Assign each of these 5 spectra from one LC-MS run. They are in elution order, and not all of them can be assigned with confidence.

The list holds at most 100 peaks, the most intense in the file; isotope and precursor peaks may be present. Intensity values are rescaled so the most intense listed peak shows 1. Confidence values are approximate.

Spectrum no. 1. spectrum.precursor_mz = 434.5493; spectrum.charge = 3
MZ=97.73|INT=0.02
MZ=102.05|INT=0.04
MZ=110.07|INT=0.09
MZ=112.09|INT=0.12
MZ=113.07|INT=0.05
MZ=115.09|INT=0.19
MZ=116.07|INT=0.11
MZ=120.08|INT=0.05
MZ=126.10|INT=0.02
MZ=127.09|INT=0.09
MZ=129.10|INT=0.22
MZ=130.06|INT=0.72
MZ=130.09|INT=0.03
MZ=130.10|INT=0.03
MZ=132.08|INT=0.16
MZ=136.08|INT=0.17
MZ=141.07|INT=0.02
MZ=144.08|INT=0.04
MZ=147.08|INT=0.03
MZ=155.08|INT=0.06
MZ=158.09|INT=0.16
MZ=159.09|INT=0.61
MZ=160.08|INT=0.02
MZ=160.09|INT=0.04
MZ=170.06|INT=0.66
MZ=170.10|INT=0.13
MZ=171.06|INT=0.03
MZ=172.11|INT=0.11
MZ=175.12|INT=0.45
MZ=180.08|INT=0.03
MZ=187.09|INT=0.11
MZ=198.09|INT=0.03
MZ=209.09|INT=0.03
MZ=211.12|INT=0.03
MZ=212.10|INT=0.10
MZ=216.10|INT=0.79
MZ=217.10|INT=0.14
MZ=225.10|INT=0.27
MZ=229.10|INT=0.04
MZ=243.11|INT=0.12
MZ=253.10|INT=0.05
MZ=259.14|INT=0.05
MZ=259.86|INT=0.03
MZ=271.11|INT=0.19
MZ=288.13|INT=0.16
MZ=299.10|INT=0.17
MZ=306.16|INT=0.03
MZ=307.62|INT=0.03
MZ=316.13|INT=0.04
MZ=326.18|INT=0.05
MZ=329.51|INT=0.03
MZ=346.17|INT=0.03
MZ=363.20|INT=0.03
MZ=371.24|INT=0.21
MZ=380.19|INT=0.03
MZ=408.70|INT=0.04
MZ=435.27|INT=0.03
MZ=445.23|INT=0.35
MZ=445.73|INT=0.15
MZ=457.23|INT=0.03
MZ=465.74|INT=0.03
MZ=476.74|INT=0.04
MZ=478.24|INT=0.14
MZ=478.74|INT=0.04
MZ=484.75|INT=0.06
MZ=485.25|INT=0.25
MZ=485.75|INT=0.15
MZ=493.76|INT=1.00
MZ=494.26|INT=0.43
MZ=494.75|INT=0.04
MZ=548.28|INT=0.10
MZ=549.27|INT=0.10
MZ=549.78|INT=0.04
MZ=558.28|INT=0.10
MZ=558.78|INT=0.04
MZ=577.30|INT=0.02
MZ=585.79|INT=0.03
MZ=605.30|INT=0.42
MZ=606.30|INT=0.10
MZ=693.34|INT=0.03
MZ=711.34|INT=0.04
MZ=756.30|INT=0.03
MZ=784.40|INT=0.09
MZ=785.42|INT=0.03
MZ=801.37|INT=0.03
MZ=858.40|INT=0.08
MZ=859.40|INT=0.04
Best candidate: WEPGGR(me)GGGASTR
Conf.: fairly high
Modified residues: methylation on R6; Elemental formula: C54H84N20O18; Calculated monoisotopic mass: 1300.6272 Da
Explained peaks:
| m/z | ion |
|---|---|
| 493.76 | y11²⁺ |
| 159.09 | imm(W) |
| 175.12 | y1 |
| 494.26 | y11²⁺+i |
| 605.30 | y7 |
| 445.23 | y10²⁺ |
| 485.25 | y11-NH3²⁺ |
| 288.13 | a2 |
| 158.09 | y1-NH3 |
| 445.73 | y10²⁺+i |
| 485.75 | y11-NH3²⁺+i |
| 112.09 | imm(R-NH3) |
| 212.10 | PGG internal |
| 548.28 | y6 |
| 549.27 | y12-H2O²⁺ |
| 558.28 | y12²⁺ |
| 606.30 | y7+i |
| 484.75 | y11-H2O²⁺ |
| 259.14 | y2-NH3 |
| 316.13 | b2 |
| 102.05 | imm(E) |
| 160.09 | imm(W)+i |
| 549.78 | y12-H2O²⁺+i |
| 558.78 | y12²⁺+i |
| 329.51 | y11³⁺ |
| 363.20 | y3 |
| 346.17 | y3-NH3 |

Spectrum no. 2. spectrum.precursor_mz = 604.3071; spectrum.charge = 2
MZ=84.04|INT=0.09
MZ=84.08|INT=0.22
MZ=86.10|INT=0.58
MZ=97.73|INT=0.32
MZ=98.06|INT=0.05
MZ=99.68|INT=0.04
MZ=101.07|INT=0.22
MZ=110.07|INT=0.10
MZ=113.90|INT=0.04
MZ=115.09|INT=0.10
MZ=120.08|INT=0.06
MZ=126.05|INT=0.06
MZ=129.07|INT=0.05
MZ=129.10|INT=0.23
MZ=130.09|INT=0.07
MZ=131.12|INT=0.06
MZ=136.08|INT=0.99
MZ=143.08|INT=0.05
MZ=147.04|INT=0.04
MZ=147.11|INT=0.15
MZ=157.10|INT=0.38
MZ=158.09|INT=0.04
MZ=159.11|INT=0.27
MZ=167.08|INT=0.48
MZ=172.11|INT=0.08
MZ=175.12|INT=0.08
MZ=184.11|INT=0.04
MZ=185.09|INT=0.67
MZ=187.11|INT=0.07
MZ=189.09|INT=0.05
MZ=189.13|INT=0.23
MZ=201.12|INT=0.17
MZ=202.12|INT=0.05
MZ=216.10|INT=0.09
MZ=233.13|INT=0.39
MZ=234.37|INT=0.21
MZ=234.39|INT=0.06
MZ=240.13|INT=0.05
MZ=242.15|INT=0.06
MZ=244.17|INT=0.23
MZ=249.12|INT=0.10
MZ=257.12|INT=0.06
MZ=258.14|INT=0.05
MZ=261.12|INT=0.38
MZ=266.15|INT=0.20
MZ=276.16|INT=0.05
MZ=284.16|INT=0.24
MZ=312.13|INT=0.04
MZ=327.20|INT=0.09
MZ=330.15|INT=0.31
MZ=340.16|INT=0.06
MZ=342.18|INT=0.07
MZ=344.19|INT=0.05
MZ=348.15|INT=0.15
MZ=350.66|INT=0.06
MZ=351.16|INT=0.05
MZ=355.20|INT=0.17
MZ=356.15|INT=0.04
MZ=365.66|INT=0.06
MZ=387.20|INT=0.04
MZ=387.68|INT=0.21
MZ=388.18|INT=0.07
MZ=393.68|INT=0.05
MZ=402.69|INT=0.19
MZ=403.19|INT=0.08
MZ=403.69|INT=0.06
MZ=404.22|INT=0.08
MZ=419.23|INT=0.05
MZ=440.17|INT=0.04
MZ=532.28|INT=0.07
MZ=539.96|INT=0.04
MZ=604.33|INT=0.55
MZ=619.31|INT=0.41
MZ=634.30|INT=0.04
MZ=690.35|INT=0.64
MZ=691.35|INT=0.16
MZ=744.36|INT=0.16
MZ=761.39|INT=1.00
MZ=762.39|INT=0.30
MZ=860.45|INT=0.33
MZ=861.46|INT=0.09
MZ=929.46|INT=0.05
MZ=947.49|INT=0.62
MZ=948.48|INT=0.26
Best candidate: YPSVAASQQSR(me)
Conf.: fairly high
Modified residues: methylation on R11; Elemental formula: C51H82N16O18; Calculated monoisotopic mass: 1206.5993 Da
Explained peaks:
| m/z | ion |
|---|---|
| 761.39 | y7 |
| 136.08 | imm(Y) |
| 185.09 | PS internal |
| 690.35 | y6 |
| 947.49 | y9 |
| 167.08 | PS-H2O internal |
| 619.31 | y5 |
| 233.13 | a2 |
| 157.10 | PS-CO internal |
| 261.12 | b2 |
| 860.45 | y8 |
| 330.15 | b3-H2O |
| 762.39 | y7+i |
| 159.11 | SV-CO internal |
| 284.16 | PSV internal |
| 189.13 | y1 |
| 101.07 | imm(Q) |
| 266.15 | PSV-H2O internal |
| 355.20 | PSVA internal |
| 744.36 | y7-NH3 |
| 691.35 | y6+i |
| 348.15 | b3 |
| 115.09 | AA-CO internal |
| 216.10 | SQ internal |
| 84.04 | imm(Q-NH3) |
| 861.46 | y8+i |
| 404.22 | y3 |
| 172.11 | y1-NH3 |
| 187.11 | SV internal |
| 532.28 | y4 |
| 242.15 | VAA internal |
| 257.12 | QQ internal |
| 143.08 | AA internal |
| 258.14 | SVA internal |
| 240.13 | SVA-H2O internal |
| 276.16 | y2 |
| 387.20 | y3-NH3 |

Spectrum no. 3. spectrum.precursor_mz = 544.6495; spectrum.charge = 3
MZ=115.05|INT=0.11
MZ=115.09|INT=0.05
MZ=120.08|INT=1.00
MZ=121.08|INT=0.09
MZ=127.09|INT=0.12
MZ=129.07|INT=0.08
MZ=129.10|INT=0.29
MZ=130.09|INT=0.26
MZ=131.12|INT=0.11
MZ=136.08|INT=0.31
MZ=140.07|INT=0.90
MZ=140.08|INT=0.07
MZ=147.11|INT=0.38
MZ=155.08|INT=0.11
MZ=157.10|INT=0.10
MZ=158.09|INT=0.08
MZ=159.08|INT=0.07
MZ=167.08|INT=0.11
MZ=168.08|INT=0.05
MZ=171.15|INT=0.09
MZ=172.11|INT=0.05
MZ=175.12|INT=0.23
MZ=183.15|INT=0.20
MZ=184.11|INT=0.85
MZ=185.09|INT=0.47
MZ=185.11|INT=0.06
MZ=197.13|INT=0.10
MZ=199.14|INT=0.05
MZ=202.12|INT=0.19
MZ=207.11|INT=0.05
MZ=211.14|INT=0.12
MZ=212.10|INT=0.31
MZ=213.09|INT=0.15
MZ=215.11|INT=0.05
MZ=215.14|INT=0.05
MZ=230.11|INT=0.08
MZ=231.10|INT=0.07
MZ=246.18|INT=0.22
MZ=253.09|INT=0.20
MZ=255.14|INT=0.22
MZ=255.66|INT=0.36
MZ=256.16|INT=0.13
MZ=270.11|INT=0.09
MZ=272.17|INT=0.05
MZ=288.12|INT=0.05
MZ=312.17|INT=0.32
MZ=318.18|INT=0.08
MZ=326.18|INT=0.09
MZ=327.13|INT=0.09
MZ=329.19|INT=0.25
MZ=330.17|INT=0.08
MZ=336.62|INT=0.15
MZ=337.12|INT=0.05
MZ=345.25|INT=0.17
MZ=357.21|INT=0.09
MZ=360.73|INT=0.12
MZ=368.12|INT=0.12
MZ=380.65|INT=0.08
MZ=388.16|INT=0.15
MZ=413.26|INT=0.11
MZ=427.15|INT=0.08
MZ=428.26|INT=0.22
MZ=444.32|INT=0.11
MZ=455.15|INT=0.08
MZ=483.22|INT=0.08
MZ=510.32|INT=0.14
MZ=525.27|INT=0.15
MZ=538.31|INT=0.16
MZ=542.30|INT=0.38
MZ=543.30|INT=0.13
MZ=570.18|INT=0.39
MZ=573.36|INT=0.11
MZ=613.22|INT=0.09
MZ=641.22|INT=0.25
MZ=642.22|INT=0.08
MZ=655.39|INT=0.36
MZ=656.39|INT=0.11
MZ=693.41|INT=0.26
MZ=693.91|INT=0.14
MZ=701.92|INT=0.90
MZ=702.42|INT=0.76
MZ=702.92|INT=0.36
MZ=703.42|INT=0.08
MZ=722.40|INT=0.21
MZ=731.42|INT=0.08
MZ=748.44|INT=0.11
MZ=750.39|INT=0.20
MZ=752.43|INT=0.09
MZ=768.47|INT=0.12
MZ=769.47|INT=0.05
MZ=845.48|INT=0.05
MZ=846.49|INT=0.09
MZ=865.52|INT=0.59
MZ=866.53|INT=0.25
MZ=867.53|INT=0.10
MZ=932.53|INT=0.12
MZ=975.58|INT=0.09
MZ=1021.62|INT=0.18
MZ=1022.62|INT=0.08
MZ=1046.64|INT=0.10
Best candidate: QTPGGR(me)GVPLLNVGPR
Conf.: fairly high
Modified residues: methylation on R6; Elemental formula: C71H122N24O20; Calculated monoisotopic mass: 1630.9267 Da
Explained peaks:
| m/z | ion |
|---|---|
| 701.92 | y14²⁺ |
| 702.42 | y14²⁺+i |
| 865.52 | y8 |
| 542.30 | y5 |
| 655.39 | y6 |
| 702.92 | y14²⁺+2i |
| 312.17 | y3-NH3 |
| 212.10 | b2-H2O |
| 693.41 | y14-NH3²⁺ |
| 329.19 | y3 |
| 866.53 | y8+i |
| 175.12 | y1 |
| 428.26 | y4 |
| 255.14 | y2-NH3 |
| 750.39 | b8-NH3 |
| 202.12 | a2 |
| 1021.62 | y10 |
| 538.31 | PGGR(me)GV internal |
| 525.27 | y5-NH3 |
| 213.09 | b2-NH3 |
| 693.91 | y14-NH3²⁺+i |
| 543.30 | y5+i |
| 768.47 | y7 |
| 656.39 | y6+i |
| 867.53 | y8+2i |
| 230.11 | b2 |
| 1022.62 | y10+i |
| 703.42 | y14²⁺+3i |
| 158.09 | y1-NH3 |
| 272.17 | y2 |
| 769.47 | y7+i |

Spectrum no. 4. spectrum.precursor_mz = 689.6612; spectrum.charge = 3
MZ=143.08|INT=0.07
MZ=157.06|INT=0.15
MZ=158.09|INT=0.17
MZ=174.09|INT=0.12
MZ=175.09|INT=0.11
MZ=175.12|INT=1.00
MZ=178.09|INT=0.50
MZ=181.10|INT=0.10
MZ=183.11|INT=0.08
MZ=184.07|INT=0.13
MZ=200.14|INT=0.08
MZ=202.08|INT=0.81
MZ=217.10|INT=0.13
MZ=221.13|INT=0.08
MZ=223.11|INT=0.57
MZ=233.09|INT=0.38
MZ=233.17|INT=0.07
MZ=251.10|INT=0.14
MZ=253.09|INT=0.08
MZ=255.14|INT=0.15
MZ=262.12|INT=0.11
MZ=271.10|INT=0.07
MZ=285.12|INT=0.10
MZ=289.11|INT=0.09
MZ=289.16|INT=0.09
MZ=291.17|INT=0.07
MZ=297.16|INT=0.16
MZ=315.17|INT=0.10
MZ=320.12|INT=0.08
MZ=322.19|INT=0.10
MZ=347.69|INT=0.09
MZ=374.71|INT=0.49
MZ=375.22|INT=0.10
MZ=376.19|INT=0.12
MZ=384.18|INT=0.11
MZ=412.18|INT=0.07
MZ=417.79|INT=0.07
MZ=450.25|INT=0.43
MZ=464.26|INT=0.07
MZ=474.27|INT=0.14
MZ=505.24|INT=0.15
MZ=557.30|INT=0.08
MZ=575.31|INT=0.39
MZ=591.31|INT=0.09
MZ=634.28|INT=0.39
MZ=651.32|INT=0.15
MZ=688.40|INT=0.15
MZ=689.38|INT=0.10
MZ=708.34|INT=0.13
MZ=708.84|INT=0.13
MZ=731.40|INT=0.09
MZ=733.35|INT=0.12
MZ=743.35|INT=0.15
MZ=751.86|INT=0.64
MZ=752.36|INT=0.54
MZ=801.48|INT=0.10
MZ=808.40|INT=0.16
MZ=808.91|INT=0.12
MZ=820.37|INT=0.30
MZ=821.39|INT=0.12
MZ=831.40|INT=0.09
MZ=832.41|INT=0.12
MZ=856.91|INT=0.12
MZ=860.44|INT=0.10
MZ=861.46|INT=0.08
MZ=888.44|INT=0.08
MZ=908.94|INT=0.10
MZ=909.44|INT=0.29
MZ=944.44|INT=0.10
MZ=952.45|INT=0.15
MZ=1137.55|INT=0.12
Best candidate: YSSNLSNFNYEQR(me)GAFR
Conf.: medium
Explained peaks:
| m/z | ion |
|---|---|
| 175.12 | y1 |
| 202.08 | SN internal |
| 751.86 | y12²⁺ |
| 223.11 | a2 |
| 752.36 | y12²⁺+i |
| 374.71 | y6²⁺ |
| 450.25 | y4 |
| 634.28 | b6-H2O |
| 233.09 | b2-H2O |
| 158.09 | y1-NH3 |
| 808.40 | y13²⁺ |
| 297.16 | SNL-H2O internal |
| 743.35 | y12-NH3²⁺ |
| 952.45 | y16²⁺ |
| 651.32 | y10²⁺ |
| 251.10 | b2 |
| 184.07 | SN-H2O internal |
| 708.84 | y11²⁺+i |
| 708.34 | y11²⁺ |
| 1137.55 | y9-NH3 |
| 174.09 | SN-CO internal |
| 376.19 | y3-NH3 |
| 856.91 | y14-NH3²⁺ |
| 262.12 | NF internal |
| 322.19 | y2 |
| 908.94 | y15²⁺ |
| 315.17 | SNL internal |
| 375.22 | y3-H2O |
| 860.44 | y7-NH3 |
| 289.11 | SSN internal |
| 320.12 | b3-H2O |
| 271.10 | SSN-H2O internal |

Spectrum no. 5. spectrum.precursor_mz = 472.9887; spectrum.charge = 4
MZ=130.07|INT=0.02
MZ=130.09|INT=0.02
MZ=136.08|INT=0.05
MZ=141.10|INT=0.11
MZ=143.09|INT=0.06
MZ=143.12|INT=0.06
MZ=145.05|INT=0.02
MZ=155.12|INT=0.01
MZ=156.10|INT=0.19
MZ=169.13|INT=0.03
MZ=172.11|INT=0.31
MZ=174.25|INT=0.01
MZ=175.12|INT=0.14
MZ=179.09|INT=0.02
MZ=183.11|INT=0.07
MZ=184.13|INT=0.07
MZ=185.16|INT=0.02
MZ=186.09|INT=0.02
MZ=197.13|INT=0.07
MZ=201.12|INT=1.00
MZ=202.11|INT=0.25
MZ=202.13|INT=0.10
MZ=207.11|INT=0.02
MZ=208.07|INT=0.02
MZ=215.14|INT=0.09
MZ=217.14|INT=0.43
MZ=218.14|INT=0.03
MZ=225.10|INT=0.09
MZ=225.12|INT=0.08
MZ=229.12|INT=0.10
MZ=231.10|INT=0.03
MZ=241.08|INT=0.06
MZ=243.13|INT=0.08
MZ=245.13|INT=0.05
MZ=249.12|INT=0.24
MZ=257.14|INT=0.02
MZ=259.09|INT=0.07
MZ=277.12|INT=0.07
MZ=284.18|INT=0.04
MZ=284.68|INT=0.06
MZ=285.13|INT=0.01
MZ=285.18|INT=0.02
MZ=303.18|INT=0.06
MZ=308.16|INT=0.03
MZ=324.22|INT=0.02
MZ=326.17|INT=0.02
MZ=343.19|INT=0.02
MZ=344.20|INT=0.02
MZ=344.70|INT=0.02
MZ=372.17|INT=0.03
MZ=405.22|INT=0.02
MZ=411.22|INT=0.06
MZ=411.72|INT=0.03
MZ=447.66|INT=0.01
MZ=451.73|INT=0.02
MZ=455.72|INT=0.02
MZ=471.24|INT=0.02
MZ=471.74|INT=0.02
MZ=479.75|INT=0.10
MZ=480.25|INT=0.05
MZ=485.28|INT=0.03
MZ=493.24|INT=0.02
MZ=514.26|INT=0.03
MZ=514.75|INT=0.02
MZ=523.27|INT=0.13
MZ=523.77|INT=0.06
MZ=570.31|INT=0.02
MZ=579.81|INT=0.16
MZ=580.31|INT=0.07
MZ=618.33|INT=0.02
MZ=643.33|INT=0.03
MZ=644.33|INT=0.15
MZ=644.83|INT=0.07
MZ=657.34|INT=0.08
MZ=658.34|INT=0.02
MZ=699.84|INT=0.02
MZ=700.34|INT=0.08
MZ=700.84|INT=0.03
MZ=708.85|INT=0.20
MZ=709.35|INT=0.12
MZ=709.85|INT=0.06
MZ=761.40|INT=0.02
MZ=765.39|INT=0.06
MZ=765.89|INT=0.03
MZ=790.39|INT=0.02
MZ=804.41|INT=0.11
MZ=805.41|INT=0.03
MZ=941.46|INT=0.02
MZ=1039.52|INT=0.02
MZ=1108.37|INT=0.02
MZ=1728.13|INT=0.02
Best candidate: DIMIEELSHFSNR(me)GAR
Conf.: fairly high
Modified residues: methylation on R13; Elemental formula: C80H129N25O26S; Calculated monoisotopic mass: 1887.9261 Da
Explained peaks:
| m/z | ion |
|---|---|
| 201.12 | a2 |
| 217.14 | IM-CO internal |
| 708.85 | y12²⁺ |
| 579.81 | y10²⁺ |
| 644.33 | y11²⁺ |
| 175.12 | y1 |
| 523.27 | y9²⁺ |
| 709.35 | y12²⁺+i |
| 804.41 | y7-NH3 |
| 479.75 | y8²⁺ |
| 202.13 | a2+i |
| 229.12 | b2 |
| 215.14 | IE-CO internal |
| 225.10 | SH internal |
| 700.34 | y12-NH3²⁺ |
| 225.12 | IE-H2O internal |
| 657.34 | y6-NH3 |
| 243.13 | IE internal |
| 580.31 | y10²⁺+i |
| 259.09 | EE internal |
| 644.83 | y11²⁺+i |
| 709.85 | y12²⁺+2i |
| 523.77 | y9²⁺+i |
| 303.18 | y3 |
| 411.22 | y7²⁺ |
| 765.39 | y13²⁺ |
| 241.08 | EE-H2O internal |
| 245.13 | IM internal |
| 480.25 | y8²⁺+i |
| 372.17 | IEE internal |
| 700.84 | y12-NH3²⁺+i |
| 218.14 | IM-CO internal+i |
| 514.26 | y9-H2O²⁺ |
| 765.89 | y13²⁺+i |
| 231.10 | EE-CO internal |
| 805.41 | y7-NH3+i |
| 411.72 | y7²⁺+i |
| 699.84 | y12-H2O²⁺ |
| 514.75 | y9-NH3²⁺ |
| 471.24 | y8-NH3²⁺ |
| 570.31 | y5-NH3 |
| 471.74 | y8-NH3²⁺+i |
| 658.34 | y6-NH3+i |
| 941.46 | y8-NH3 |
| 257.14 | HF-CO internal |
| 285.13 | HF internal |

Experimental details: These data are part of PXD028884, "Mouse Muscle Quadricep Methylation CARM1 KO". The sample was sourced from Mus musculus. Experimental condition: material: quadriceps muscle; genotype: CARM1 muscle knockout; extract: monomethyl arginine immunoaffinity enrichment. Enzyme used for proteolysis: trypsin. Mass spectrometer: Q Exactive HF. Fragmentation method: HCD.